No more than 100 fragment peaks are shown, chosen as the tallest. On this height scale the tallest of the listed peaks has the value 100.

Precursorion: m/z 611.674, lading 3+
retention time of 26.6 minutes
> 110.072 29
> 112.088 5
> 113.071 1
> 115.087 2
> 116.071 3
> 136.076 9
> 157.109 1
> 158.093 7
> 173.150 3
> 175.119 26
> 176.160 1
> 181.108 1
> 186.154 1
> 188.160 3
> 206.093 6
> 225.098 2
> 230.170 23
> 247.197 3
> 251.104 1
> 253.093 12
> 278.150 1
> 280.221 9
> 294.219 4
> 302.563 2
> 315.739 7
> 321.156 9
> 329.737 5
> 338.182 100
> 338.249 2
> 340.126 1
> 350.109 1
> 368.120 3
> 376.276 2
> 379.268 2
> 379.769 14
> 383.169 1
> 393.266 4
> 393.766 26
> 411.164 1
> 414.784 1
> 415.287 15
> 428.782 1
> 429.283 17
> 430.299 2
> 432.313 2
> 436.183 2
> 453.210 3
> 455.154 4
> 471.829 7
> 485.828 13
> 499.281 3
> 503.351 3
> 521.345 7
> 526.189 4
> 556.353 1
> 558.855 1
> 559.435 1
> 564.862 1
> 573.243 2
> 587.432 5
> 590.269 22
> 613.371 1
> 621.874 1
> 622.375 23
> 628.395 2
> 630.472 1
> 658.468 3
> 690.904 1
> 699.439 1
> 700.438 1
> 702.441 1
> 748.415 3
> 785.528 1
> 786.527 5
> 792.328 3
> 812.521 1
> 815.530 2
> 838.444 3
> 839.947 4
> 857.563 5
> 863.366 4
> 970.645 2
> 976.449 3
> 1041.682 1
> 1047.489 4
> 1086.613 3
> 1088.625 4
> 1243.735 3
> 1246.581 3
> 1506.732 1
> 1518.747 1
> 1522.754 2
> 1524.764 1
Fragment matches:
175.119 → y_1 +R
338.182 → y_2 +Y
453.210 → y_3 +D
590.269 → y_4 +H
792.328 → y_6 +SD
863.366 → y_7 +A
976.449 → y_8 +L
1047.489 → y_9 +A
1246.581 → y_11 +AQ
587.432 → b_1 +(tmt)-K(tmt)
294.219 → b_1++
658.468 → b_2 +A
329.737 → b_2++
786.527 → b_3 +Q
393.766 → b_3++
857.563 → b_4 +A
429.283 → b_4++
970.645 → b_5 +L
485.828 → b_5++
1041.682 → b_6 +A
521.345 → b_6++
564.862 → b_7++ +S
1243.735 → b_8 +D
622.375 → b_8++
690.904 → b_9++ +H
748.415 → b_10++ +D
157.109 → y_1-H2O
158.093 → y_1-NH3
321.156 → y_2-NH3
436.183 → y_3-NH3
573.243 → y_4-NH3
556.353 → b_7-NH3++
613.371 → b_8-H2O++
559.435 → a_1
630.472 → a_2
225.098 → int DH-CO
253.093 → int DH
340.126 → int SDH
368.120 → int DHD
411.164 → int ASDH
455.154 → int SDHD
110.072 → immonium H
112.088 → immonium R-NH3
136.076 → immonium Y
230.170 → intact tag
Peptide: (tmt)-K(tmt)AQALASDHDYR
Estimated confidence: 99%
Calculated monoisotopic mass: 1831.9946 Da; Bonds covered: 11 of 11; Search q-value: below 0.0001; Species: Mus musculus; Stretches of unproven order: none

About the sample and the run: This one is from Mus musculus. enzyme=trypsin. Instrument of acquisition: Q Exactive HF.